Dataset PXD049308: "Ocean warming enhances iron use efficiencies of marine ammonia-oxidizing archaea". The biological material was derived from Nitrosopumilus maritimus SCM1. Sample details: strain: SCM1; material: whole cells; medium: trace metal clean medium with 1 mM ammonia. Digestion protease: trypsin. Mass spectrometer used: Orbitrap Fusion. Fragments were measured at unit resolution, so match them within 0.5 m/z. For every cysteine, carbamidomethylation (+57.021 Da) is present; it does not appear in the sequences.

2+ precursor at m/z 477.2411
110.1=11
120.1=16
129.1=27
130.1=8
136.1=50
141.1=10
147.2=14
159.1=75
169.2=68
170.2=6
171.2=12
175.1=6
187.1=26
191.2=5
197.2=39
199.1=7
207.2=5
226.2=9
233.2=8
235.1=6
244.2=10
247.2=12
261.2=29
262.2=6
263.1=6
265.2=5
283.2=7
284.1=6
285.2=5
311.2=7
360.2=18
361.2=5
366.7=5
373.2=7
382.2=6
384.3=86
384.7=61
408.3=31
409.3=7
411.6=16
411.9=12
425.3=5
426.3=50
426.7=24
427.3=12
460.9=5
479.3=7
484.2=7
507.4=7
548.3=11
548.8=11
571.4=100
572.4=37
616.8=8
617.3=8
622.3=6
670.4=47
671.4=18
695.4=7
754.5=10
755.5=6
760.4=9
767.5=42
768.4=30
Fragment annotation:
m/z 147.2: y1
m/z 261.2: y2
m/z 408.3: y3
m/z 571.4: y4
m/z 670.4: y5
m/z 767.5: y6
m/z 384.3: y6^2+
m/z 187.1: b2
m/z 284.1: b3
m/z 129.1: y1-H2O
m/z 244.2: y2-NH3
m/z 169.2: b2-H2O
m/z 159.1: a2
m/z 120.1: immonium F
m/z 136.1: immonium Y
m/z 409.3: y3 iso1
m/z 572.4: y4 iso1
m/z 671.4: y5 iso1
Proposed sequence: DAPVYFNK (confidence 0.99)
Elemental formula: C45H64N10O13
Calculated monoisotopic mass: 952.4654 Da
Error: +2.3 ppm
Intensity explained: 56%
Protein: Small ribosomal subunit protein uS17 (rps17, A9A5I6)
Residues: 52-59
Order not shown by the fragments: D1-A2